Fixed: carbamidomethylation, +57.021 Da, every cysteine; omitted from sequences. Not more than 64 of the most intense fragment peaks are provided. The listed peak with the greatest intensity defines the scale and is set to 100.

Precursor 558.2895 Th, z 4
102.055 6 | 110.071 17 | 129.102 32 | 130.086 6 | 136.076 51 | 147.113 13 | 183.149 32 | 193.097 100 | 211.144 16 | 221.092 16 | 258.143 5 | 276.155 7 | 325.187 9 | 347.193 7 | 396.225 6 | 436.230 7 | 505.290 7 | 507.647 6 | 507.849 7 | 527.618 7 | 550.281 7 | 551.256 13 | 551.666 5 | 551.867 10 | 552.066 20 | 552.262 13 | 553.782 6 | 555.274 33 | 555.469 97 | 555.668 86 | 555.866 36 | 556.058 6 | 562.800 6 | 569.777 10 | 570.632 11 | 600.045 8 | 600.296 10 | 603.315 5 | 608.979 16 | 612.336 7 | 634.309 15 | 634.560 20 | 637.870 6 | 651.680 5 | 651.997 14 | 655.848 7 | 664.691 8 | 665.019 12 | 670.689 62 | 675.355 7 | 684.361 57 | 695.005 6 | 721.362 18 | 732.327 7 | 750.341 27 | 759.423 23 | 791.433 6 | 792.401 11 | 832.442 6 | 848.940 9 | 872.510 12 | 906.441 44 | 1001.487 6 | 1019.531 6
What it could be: {"GYGGAKDTIGSVDHITTPLAEK": "high, 99%"}
Modified residues: none | Elemental formula: C97H156N26O34 | Theoretical neutral mass: 2229.1277 Da | Precursor error: +0.5 ppm | Share of listed intensity explained: 48% | Cleavages seen: 15 of 21 | Stretches of unproven order: G1-Y2, G4-K6, T16-L19
What each peak is: 147.11: y1, 276.16: y2, 347.19: y3, 759.42: y7, 872.51: y8, 505.29: y9 2+, 562.80: y10 2+, 612.34: y11 2+, 655.85: y12 2+, 684.36: y13 2+, 791.43: y15 2+, 848.94: y16 2+, 651.68: y19 3+, 670.69: y20 3+, 221.09: b2, 750.34: b8, 553.78: b12 2+, 129.10: y1-H2O, 130.09: y1-NH3, 258.14: y2-H2O, 675.36: y13-H2O 2+, 732.33: b8-H2O, 193.10: a2, 183.15: internal-PL-CO, 211.14: internal-PL, 102.06: immonium E, 110.07: immonium H, 136.08: immonium Y

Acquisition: Sample details: material: tempeh; extract: SDS lysate, S-Trap tryptic peptides. The peptides come from proteins digested with trypsin. Instrument = Orbitrap Exploris 480; fragmentation = HCD.